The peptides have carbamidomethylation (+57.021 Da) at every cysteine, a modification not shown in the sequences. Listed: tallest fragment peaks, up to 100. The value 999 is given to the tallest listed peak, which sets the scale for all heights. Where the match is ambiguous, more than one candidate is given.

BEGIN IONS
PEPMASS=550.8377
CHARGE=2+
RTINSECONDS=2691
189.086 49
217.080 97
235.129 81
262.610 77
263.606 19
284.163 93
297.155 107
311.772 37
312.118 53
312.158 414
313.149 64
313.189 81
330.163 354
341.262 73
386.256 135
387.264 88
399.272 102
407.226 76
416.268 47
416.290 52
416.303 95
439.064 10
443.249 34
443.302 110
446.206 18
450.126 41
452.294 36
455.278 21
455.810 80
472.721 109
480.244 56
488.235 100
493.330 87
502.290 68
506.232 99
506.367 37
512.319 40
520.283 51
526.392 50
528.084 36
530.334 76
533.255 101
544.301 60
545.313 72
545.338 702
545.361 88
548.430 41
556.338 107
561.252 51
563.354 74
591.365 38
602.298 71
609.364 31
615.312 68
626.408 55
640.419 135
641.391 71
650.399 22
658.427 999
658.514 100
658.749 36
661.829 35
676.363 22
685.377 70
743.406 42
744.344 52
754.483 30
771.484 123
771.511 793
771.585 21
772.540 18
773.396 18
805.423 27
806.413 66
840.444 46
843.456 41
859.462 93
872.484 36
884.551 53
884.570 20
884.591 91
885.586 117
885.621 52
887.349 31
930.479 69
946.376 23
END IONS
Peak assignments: 189.086 -> SE-28 internal | 217.080 -> SE internal | 312.158 -> b3-18 | 330.163 -> b3 | 386.256 -> y6^2 | 399.272 -> y3-17 | 416.303 -> y3 | 443.249 -> b4 | 512.319 -> LLER internal | 545.338 -> y4 | 556.338 -> b5 | 640.419 -> y5-18 | 641.391 -> y5-17 | 658.427 -> y5 | 685.377 -> b6 | 754.483 -> y6-17 | 771.511 -> y6
Top candidate: ISELLERLK [0.65]
Precursor neutral mass: 1099.661 Da

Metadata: The sample was sourced from Homo sapiens. Recorded for this sample: strain: FreeStyle 293-F; material: cells; treatment: vehicle (DMSO); time: 10 min. Digestion enzyme: trypsin.